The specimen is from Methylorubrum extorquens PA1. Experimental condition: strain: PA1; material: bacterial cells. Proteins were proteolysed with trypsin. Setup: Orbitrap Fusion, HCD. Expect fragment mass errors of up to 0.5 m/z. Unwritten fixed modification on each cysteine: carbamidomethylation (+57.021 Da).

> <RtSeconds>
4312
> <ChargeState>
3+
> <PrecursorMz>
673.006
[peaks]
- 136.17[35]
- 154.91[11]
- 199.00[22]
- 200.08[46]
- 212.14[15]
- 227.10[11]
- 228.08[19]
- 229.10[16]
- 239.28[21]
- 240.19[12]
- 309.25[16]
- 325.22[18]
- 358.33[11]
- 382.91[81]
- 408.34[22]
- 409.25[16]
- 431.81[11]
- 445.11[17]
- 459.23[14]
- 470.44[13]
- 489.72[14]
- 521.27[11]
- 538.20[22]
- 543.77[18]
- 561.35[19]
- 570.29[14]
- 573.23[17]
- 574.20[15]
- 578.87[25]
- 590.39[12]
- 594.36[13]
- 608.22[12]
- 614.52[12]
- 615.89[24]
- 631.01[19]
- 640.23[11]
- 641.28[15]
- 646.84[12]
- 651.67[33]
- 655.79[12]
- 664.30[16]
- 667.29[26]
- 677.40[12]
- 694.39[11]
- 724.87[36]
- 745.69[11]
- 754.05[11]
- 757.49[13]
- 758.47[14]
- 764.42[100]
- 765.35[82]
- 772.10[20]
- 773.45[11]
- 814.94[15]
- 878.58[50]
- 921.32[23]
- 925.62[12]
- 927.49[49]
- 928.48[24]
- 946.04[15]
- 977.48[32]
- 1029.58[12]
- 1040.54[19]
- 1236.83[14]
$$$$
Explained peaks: 538.20 is y(4), 927.49 is y(7), 1040.54 is y(8), 228.08 is b(2), 878.58 is b(8), 977.48 is b(9), 489.72 is b(9)++, 309.25 is b(3)-H2O, 200.08 is a(2), 382.91 is y(6)++ or b(7)++, 570.29 is b(5) or y(9)++, 764.42 is y(6) or b(7), 136.17 is immonium Y, 928.48 is y(7) M+1
Potential peptides:
1. NLVNEPPNVLYPEEYAR	confident, 99%
Modified residues: none; Chemical formula: C91H137N23O29; Backbone bonds with an ion: 5 of 16; Protein match: Probable cytosol aminopeptidase (pepA, A9VXD6); Position in protein: 185-201; Protein's organism: Methylorubrum extorquens; Precursor neutral mass: 2015.996 Da; Residues the ladder does not order: N1-L2, V3-N8, Y11-E13, E14-R17